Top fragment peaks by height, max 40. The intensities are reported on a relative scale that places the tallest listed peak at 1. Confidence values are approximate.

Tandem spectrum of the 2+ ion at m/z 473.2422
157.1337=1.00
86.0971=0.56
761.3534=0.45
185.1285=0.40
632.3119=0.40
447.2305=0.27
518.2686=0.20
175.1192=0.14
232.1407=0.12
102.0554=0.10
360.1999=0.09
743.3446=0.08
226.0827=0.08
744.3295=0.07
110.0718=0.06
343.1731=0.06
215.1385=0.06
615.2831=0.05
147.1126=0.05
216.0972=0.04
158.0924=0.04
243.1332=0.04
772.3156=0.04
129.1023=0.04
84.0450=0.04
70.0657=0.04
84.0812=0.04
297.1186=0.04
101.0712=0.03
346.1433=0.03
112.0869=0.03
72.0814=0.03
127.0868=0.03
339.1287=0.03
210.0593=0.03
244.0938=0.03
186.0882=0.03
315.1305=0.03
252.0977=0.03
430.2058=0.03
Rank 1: ALENASQGR
Assignment confidence: 0.99
Next best: -
Mods: none | Theoretical neutral mass: 944.4676 Da | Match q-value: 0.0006 | Precursor neutral mass: 944.470 Da | Order taken from the database: A1-L2
Peaks accounted for:
  84.0450 imm. E-H2O
  86.0971 imm. L/I
  101.0712 imm. Q
  102.0554 imm. E
  112.0869 imm. R-NH3
  157.1337 a2
  158.0924 y1-NH3
  175.1192 y1
  185.1285 b2
  186.0882 internal NA
  215.1385 internal LE-CO
  216.0972 internal SQ
  226.0827 internal EN-H2O
  232.1407 y2
  243.1332 internal LE
  244.0938 internal EN
  297.1186 internal ENA-H2O
  315.1305 internal ENA
  343.1731 y3-NH3
  360.1999 y3
  430.2058 y4-NH3
  447.2305 y4
  518.2686 y5
  615.2831 y6-NH3
  632.3119 y6
  743.3446 y7-H2O
  744.3295 y7-NH3
  761.3534 y7

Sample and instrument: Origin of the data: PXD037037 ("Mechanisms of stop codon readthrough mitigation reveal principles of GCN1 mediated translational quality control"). The study's record names Caenorhabditis elegans and Homo sapiens. Cleaved with trypsin. For these measurements the instrument was Q Exactive HF and fragmentation was done by HCD.